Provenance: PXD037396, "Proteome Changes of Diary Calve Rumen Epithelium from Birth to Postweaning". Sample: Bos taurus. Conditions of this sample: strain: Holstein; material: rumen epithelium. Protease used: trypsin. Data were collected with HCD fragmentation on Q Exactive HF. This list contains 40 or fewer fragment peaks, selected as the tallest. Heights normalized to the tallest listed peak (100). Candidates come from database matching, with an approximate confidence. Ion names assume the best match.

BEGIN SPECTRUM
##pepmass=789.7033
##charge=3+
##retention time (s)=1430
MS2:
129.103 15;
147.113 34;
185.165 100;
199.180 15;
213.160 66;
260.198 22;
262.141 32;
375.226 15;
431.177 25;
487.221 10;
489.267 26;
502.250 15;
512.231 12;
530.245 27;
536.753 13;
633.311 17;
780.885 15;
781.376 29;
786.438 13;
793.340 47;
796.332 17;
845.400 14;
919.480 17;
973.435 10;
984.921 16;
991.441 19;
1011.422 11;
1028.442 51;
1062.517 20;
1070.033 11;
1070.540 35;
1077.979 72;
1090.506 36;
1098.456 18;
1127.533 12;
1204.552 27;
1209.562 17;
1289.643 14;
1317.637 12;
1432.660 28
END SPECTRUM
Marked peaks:
* 129.103 = y1-H2O
* 147.113 = y1
* 185.165 = a2
* 213.160 = b2
* 260.198 = y2
* 796.332 = y6
* 984.921 = y18++
* 1011.422 = y8
* 1028.442 = y19++
* 1077.979 = y20++
* 1098.456 = y9
ID: LVVSGADRDGEGLSSQC[Carbamidomethyl]EC[Carbamidomethyl]SIK
How sure: probable
PTMs: carbamidomethylation on C17 and carbamidomethylation on C19
Formula: C94H159N29O38S2
Precursor error: +1.6 ppm
Share of listed intensity explained: 42%
Protein match: Desmoglein 3 (DSG3, E1BM91)
Residues: 234-255
Organism: Bos taurus
Apparently also in the isolation window: RNQSFC[Carbamidomethyl]PTVNLDK (2+), giving y2 262.141, y3 375.226, y4 489.267, b5 633.311, y7 786.438, b6 793.340, b8 991.441, b9 1090.506, b10 1204.552, b11 1317.637, b12 1432.660